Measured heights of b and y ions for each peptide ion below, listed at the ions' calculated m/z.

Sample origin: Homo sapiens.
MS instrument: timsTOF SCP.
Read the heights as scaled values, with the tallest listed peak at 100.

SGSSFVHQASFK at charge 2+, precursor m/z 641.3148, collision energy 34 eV
294.1812  38 y2
319.1248  24 b4
381.2133  69 y3
452.2504  55 y4
466.1932  24 b5
565.2617  43 b6
580.3090  57 y5
702.3206  58 b7
717.3679  100 y6
816.4363  76 y7
830.3792  65 b8
901.4163  40 b9
963.5047  30 y8
988.4483  30 b10
1050.5367  29 y9
1135.5167  31 b11
1137.5687  11 y10

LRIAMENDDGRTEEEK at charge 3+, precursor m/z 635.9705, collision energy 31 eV
276.1554  38 y2
424.7090  93 y7++
482.2225  54 y8++
585.3541  52 b5
596.7574  33 y10++
636.3117  100 b11++
686.8355  28 b12++
714.3967  17 b6
762.3176  45 y13++
815.8781  32 b14++
818.8596  43 y14++
880.3994  24 b15++
943.4666  38 b8
1078.4647  29 y9

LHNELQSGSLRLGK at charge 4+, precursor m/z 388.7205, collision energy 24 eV
251.1503  17 b2
337.2214  100 y6++
365.7321  79 y7++
409.2481  94 y8++
473.3195  50 y4
494.2358  93 b4
586.4035  54 y5

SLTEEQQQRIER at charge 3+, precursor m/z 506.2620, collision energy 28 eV
302.1711  11 b3
415.2356  17 y6++
417.2456  8 y3
431.2137  13 b4
479.2649  11 y7++
543.7861  32 y8++
608.3074  34 y9++
658.8313  100 y10++
715.3734  15 y11++

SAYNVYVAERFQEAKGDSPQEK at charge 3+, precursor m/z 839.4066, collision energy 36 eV
436.1827  84 b4
535.2511  47 b5
888.4421  39 y8
909.9527  100 y16++
959.4792  37 y9
991.4843  53 y17++
1041.0186  17 y18++

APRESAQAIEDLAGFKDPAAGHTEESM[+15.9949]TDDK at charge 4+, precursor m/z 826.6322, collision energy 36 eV
262.1397  38 y2
370.6879  100 b7++
584.7833  75 b11++
752.8146  79 y14++
811.4057  16 b8
841.3244  55 y7
874.3756  42 y16++
900.4498  51 b17++
970.3670  61 y8
976.4205  51 y18++
1071.4147  24 y9
1125.9946  88 y21++
1281.6433  36 b12
1409.7019  37 b14

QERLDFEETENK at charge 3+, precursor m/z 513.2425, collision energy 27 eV
414.2096  85 b3
491.2460  77 y4
524.2407  100 b8++
527.2936  18 b4
620.2886  58 y5
642.3206  98 b5
705.3308  87 y11++
749.3312  75 y6
789.3890  75 b6
896.3996  30 y7
918.4316  40 b7

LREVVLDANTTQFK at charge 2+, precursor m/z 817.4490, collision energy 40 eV
294.1812  52 y2
422.2398  88 y3
523.2875  63 y4
597.3719  46 b5
624.3351  99 y5
809.4152  59 y7
825.4828  100 b7
896.5200  80 b8
924.4421  48 y8
1037.5262  99 y9
1111.6106  62 b10

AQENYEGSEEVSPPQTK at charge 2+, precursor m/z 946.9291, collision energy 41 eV
329.1456  60 b3
443.1885  43 b4
570.3246  86 y5
606.2518  54 b5
657.3566  67 y6
735.2944  51 b6
756.4250  63 y7
879.3479  35 b8
885.4677  32 y8
1014.5102  100 y9
1158.5637  60 y11
1236.5015  41 b11
1287.6063  43 y12
1323.5336  49 b12
1450.6697  32 y13

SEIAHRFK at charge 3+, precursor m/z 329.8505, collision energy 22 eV
217.0819  33 b2
294.1743  44 y4++
294.1812  41 y2
329.6928  41 y5++
386.2348  35 y6++
421.2194  33 b7++
450.2823  68 y3
450.7561  39 y7++
587.3412  100 y4
658.3784  97 y5
771.4624  18 y6